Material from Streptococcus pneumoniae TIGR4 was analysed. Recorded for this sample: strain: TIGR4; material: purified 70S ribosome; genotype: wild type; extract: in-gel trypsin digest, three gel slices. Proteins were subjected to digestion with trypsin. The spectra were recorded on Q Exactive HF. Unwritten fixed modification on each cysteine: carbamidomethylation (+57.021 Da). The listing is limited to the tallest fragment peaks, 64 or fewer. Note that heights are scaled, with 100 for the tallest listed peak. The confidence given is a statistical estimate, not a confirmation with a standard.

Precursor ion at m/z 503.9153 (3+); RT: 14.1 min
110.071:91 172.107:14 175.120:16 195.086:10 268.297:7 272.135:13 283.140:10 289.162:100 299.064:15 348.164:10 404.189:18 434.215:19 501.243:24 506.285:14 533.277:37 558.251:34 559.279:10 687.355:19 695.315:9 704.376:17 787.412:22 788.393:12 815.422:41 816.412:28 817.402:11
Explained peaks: y1 = 175.120, y2 = 289.162, y3 = 404.189, y4 = 501.243, y6 = 695.315, y6(2+) = 348.164, b3 = 434.215, b4 = 533.277, b6 = 687.355, b7 = 815.422, y2-NH3 = 272.135, int(HG) = 195.086, int(PGQ) = 283.140, imm H = 110.071
Hits: {"RNYVPGQHGPN(+0.98)NR": 0.98}
Mods: deamidation on N11; Elemental formula: C63H96N24O20; Monoisotopic mass: 1508.7233 Da; Error: +0.5 ppm; Matched intensity: 69%; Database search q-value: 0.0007; Source protein: Small ribosomal subunit protein uS4 (rpsD, P66565); Protein's organism: Streptococcus pneumoniae